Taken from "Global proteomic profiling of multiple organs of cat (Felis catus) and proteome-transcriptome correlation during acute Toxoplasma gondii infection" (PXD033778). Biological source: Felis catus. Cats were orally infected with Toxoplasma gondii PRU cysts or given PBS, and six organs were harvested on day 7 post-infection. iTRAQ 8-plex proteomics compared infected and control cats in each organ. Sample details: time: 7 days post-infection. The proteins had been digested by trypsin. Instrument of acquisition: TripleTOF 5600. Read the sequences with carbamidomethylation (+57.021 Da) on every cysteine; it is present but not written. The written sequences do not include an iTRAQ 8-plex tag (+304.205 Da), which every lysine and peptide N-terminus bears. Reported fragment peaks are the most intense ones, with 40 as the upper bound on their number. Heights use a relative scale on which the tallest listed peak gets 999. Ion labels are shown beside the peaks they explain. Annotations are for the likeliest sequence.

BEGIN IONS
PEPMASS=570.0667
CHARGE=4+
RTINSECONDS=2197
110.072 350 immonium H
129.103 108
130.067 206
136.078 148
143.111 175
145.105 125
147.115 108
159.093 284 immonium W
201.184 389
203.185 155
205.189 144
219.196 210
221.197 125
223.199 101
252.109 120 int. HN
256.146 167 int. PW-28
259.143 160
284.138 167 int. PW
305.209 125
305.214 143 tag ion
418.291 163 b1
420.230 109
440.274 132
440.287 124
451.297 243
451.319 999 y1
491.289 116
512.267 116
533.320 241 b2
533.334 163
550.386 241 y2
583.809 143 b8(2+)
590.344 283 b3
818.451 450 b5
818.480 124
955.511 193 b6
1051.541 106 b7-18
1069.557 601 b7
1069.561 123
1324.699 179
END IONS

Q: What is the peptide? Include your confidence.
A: LDGIDHNPWVEFVK
Conf.: 0.99

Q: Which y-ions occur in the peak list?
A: y1 and y2.

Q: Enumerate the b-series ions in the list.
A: b1, b2, b3, b5, b6, b7 and b8.

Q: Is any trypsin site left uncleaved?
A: Missed sites: 0.